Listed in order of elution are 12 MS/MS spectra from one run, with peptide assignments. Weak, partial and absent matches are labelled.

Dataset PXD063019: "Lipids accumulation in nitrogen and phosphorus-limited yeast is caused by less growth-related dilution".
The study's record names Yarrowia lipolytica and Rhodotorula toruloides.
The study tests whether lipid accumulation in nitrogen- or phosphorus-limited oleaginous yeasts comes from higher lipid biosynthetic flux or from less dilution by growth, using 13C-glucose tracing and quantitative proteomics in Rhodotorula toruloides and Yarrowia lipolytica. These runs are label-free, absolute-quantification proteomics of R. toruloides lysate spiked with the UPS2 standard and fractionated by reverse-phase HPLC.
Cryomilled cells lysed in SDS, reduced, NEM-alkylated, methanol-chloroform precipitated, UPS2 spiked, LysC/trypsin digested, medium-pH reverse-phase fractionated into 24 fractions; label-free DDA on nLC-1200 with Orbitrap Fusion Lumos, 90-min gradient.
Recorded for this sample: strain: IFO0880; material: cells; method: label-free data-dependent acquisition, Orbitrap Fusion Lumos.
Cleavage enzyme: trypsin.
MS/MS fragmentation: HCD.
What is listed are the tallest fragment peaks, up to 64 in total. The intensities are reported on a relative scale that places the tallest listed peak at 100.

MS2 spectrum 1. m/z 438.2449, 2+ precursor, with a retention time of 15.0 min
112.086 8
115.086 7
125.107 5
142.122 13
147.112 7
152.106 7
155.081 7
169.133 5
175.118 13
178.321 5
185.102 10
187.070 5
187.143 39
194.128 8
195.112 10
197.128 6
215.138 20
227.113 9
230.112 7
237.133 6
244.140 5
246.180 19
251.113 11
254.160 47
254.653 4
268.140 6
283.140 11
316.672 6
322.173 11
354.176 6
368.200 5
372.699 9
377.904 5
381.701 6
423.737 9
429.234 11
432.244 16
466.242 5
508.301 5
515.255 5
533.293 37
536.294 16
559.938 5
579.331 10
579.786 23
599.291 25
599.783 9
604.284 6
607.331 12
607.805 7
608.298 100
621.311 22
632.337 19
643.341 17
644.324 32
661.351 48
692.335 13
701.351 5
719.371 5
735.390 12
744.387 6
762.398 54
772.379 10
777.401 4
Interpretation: LTQTGEVK
Reliability: highly likely
Molecular formula: C37H66N10O14
Explained intensity: 38%
Protein match: Putative membrane protein (FGENESH: predicted gene_3.370, A0A0K3CAY7)
Taxon: Rhodotorula toruloides
Observed mass: 874.475 Da
Peak identities:
mz,ion
147.112,y1
187.143,a2
197.128,b2-H2O
215.138,b2
246.180,y2
322.173,y6-H2O++
372.699,y7-H2O++
381.701,y7++
429.234,prec-H2O++
432.244,y4
533.293,y5
643.341,y6-H2O
644.324,y6-NH3
661.351,y6
744.387,y7-H2O
762.398,y7

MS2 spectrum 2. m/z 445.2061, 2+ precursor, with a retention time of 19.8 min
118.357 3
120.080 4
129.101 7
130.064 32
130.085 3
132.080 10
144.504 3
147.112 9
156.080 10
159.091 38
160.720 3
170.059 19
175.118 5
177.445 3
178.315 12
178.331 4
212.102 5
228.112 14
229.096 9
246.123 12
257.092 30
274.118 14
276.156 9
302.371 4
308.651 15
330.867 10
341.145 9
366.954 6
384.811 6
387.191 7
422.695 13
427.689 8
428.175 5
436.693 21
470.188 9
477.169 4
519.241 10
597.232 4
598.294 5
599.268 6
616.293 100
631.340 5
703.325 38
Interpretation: WSPNEEK
Reliability: highly likely
Molecular formula: C39H56N10O14
Explained intensity: 59%
Observed mass: 888.398 Da
Peak identities:
mz,ion
129.101,y1-H2O
130.085,y1-NH3
147.112,y1
159.091,imm. W
212.102,internal-PN
246.123,a2
274.118,b2
276.156,y2
308.651,y5++
341.145,internal-PNE
387.191,y3-H2O
428.175,internal-SPNE
436.693,prec-NH3++
470.188,internal-PNEE
519.241,y4
597.232,b5-NH3
599.268,y5-NH3
616.293,y5
703.325,y6

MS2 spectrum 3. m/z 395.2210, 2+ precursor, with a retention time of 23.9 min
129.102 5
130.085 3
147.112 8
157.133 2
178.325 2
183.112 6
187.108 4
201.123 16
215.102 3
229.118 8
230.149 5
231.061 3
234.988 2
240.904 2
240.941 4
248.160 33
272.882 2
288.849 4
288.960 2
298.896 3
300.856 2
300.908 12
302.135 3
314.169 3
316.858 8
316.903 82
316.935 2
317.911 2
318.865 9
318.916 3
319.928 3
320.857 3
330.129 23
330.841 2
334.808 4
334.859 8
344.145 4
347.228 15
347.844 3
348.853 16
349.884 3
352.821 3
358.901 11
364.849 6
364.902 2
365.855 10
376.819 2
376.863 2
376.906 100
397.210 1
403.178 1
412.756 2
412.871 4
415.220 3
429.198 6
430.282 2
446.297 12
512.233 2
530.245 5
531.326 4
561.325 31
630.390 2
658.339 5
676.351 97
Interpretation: IDDVVTK
Reliability: highly likely
Runners-up: LDDVVTK, less likely
These differ only by I and L, which have the same mass.
Molecular formula: C34H60N8O13
Explained intensity: 44%
Observed mass: 788.427 Da
Peak identities (top candidate):
mz,ion
129.102,y1-H2O
130.085,y1-NH3
147.112,y1
201.123,a2
229.118,b2
230.149,y2-H2O
248.160,y2
314.169,internal-DVV
330.129,internal-DDV
344.145,b3
347.228,y3
415.220,internal-DVVT
429.198,internal-DDVV
446.297,y4
561.325,y5
658.339,y6-H2O
676.351,y6

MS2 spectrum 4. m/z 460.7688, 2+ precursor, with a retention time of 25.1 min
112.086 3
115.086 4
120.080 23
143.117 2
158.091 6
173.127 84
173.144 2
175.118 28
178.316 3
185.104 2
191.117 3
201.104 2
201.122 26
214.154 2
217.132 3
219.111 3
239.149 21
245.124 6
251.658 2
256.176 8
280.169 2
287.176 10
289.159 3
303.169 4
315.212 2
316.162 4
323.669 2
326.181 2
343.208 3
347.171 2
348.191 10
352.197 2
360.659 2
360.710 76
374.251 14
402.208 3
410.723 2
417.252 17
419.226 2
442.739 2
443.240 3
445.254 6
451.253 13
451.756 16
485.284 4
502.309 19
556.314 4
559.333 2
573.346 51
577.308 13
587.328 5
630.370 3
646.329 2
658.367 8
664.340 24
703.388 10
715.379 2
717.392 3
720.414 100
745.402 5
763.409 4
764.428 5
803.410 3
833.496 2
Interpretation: SLFRLER
Reliability: about even
Runners-up: SLFLRER, less likely
These differ by one swap of neighbours.
Observed mass: 919.523 Da
Peak identities (top candidate):
mz,ion
112.086,imm. R-NH3
120.080,imm. F
158.091,y1-NH3
173.127,a2
175.118,y1
201.122,b2
287.176,y4++
348.191,b3
352.197,y5-NH3++
360.710,y5++
556.314,y4-NH3
573.346,y4
703.388,y5-NH3
720.414,y5
833.496,y6
Probable co-eluting peptide: VRSPFASR/2 at m/z 460.26, with b2 256.176, b3 343.208, y5 577.308, b5 587.328, b6 658.367, y6 664.340, b7 745.402

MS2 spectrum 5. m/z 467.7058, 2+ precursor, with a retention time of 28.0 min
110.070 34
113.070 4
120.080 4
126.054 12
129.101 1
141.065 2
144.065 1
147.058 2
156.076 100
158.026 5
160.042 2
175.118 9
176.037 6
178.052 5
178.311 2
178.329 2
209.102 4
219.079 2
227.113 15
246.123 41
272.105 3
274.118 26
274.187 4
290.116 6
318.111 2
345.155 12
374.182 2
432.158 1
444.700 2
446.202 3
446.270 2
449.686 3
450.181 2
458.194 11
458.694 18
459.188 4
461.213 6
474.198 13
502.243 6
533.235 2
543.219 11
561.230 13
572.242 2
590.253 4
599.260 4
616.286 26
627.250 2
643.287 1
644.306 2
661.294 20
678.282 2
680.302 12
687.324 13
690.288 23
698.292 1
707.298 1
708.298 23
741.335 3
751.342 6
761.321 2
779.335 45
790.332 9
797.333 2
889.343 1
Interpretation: unidentified
Observed mass: 933.397 Da

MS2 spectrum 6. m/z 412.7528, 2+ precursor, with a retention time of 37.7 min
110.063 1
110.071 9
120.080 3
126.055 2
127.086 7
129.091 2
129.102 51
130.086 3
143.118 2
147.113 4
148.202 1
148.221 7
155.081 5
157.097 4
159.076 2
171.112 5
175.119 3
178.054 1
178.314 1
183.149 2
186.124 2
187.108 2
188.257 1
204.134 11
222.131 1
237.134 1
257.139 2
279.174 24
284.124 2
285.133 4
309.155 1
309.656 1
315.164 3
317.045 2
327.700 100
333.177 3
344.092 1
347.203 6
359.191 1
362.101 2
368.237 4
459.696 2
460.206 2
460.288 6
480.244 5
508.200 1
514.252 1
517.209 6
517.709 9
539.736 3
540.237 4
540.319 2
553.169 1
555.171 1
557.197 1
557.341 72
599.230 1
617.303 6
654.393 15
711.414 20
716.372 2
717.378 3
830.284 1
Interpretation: LGPPITAR
Reliability: highly likely
Molecular formula: C37H65N11O10
Explained intensity: 59%
Observed mass: 823.491 Da
Peak identities:
mz,ion
127.086,internal-GP-CO
143.118,a2
155.081,internal-GP
171.112,b2
175.119,y1
222.131,y4-NH3++
279.174,y5++
327.700,y6++
347.203,y3
460.288,y4
540.319,y5-NH3
557.341,y5
654.393,y6
711.414,y7

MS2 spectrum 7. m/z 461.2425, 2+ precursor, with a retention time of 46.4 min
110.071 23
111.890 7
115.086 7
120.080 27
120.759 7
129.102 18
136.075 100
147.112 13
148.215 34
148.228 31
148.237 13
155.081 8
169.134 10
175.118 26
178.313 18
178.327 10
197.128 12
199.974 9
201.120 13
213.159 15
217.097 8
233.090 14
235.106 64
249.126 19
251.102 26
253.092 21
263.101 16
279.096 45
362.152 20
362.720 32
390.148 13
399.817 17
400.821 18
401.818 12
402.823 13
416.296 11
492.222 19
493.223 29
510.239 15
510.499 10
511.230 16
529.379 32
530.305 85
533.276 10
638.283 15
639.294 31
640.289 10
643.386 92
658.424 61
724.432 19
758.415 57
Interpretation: YDLGNALR
Reliability: more likely than not
Observed mass: 920.470 Da
Peak identities:
mz,ion
136.075,imm. Y
175.118,y1
251.102,a2
279.096,b2
530.305,y5
643.386,y6
758.415,y7

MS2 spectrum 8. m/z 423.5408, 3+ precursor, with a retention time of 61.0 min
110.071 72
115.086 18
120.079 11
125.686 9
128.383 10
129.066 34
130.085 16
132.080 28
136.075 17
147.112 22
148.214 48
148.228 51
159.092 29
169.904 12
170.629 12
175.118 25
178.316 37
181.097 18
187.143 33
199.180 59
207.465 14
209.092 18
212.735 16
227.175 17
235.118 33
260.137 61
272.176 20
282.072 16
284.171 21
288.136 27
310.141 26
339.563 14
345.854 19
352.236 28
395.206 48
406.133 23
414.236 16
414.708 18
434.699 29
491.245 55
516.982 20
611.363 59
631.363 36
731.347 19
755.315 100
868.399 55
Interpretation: TWLLDC[+125.0477]QHK
Reliability: highly likely
Molecular formula: C57H85N15O16S
Explained intensity: 39%
Observed mass: 1267.601 Da
Peak identities:
mz,ion
110.071,imm. H
130.085,y1-NH3
147.112,y1
159.092,imm. W
260.137,a2
284.171,y2
288.136,b2
395.206,y3-NH3
434.699,y6++
491.245,y7++
755.315,y5
868.399,y6

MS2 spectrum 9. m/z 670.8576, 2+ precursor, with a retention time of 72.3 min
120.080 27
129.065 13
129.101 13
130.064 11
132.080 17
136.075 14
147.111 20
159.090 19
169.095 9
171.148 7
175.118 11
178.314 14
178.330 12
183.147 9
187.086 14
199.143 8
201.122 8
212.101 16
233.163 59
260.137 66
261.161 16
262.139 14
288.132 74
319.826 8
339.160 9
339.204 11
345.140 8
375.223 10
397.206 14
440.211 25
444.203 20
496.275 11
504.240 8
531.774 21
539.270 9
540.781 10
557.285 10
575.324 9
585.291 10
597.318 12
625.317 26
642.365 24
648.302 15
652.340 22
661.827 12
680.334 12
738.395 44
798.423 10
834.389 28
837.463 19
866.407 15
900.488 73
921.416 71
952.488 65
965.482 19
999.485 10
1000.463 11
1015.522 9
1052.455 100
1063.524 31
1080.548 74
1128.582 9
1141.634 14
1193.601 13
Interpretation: FLQDVLEVSYK
Reliability: almost certain
Molecular formula: C63H97N13O19
Explained intensity: 35%
Observed mass: 1339.701 Da
Peak identities:
mz,ion
120.080,imm. F
129.101,y1-H2O
136.075,imm. Y
147.111,y1
233.163,a2
261.161,b2
397.206,y3
496.275,y4
504.240,b4
531.774,y9-H2O++
540.781,y9++
585.291,b5-H2O
597.318,y10++
625.317,y5
738.395,y6
837.463,y7
952.488,y8
1063.524,y9-NH3
1080.548,y9

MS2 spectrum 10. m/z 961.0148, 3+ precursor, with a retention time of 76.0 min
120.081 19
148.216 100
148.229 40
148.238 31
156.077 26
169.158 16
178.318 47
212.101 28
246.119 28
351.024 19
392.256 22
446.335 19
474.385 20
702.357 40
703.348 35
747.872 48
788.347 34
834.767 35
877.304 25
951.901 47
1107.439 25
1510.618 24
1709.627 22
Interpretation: no reliable match
Observed mass: 2880.023 Da

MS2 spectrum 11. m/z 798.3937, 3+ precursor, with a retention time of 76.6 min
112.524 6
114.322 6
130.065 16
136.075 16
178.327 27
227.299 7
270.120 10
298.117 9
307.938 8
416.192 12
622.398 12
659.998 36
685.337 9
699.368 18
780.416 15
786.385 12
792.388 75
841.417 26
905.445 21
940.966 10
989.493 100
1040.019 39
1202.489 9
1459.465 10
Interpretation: QWTPAQWDAAYSDFPNRLVK
Reliability: highly likely
Molecular formula: C111H157N29O31
Explained intensity: 68%
Observed mass: 2392.159 Da
Peak identities:
mz,ion
136.075,imm. Y
298.117,b2-NH3
416.192,b3
659.998,y17+++
792.388,prec-H2O+++
841.417,y14++
905.445,y15++
940.966,y16++
989.493,y17++
1040.019,y18++

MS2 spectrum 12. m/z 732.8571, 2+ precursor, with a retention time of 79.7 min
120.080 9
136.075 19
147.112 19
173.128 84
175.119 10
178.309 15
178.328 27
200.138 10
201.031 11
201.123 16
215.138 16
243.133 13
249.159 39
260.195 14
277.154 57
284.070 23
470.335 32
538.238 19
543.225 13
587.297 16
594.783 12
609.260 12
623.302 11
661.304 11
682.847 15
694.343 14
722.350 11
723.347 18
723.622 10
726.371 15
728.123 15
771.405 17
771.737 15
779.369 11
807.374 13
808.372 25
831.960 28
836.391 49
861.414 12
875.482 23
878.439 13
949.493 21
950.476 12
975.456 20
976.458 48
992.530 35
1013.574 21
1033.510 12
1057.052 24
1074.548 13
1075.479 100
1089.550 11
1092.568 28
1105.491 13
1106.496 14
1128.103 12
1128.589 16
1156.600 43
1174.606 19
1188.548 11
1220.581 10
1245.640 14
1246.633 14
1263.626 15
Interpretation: IYIPYC[+125.0477]PIDDK
Reliability: about even
Observed mass: 1463.700 Da
Peak identities:
mz,ion
136.075,imm. Y
147.112,y1
249.159,a2
277.154,b2
538.238,y8++
587.297,y5
594.783,y9++
975.456,b7
1075.479,y8
1188.548,y9